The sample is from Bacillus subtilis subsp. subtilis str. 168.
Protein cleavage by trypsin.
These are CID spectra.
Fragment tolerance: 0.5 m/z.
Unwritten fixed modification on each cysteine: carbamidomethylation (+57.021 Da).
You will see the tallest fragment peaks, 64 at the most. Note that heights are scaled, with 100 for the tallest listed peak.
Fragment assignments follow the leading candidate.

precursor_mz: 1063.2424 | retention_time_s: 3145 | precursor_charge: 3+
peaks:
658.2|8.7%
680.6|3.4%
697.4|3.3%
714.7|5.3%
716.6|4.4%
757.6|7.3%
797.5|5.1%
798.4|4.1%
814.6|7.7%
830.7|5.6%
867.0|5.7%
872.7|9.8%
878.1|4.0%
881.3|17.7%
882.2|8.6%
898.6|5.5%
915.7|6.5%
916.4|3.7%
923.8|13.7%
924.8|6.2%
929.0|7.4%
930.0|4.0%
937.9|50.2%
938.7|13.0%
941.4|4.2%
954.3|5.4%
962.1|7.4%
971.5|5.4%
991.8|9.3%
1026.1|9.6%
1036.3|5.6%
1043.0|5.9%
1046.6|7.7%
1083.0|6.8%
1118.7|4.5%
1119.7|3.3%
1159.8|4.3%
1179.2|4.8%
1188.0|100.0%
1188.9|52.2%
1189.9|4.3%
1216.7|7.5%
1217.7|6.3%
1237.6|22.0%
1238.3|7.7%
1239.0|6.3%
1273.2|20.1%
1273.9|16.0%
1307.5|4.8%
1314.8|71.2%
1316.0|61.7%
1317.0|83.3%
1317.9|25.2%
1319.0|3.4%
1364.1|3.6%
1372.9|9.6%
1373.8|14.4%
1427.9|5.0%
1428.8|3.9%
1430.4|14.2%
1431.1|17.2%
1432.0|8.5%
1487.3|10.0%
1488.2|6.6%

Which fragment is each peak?
757.6 → y(7)
814.6 → b(8)
872.7 → y(8)
881.3 → b(16)(2+)
923.8 → b(25)(3+)
937.9 → b(17)(2+)
962.1 → y(17)(2+)
991.8 → y(27)(3+)
1026.1 → y(18)(2+)
1118.7 → y(10)
1119.7 → y(10) M+1
1188.0 → y(21)(2+)
1237.6 → y(22)(2+)
1314.8 → y(12)
1372.9 → y(25)(2+)
1427.9 → y(13)
1428.8 → y(13) M+1
1430.4 → y(26)(2+)
1487.3 → y(27)(2+)

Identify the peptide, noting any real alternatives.
* NTLDISAVPILKQETHLPVFVDVTHSTGR: 99%

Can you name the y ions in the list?
y7, y8, y10, y12, y13, y17, y18, y21, y22, y25, y26 and y27.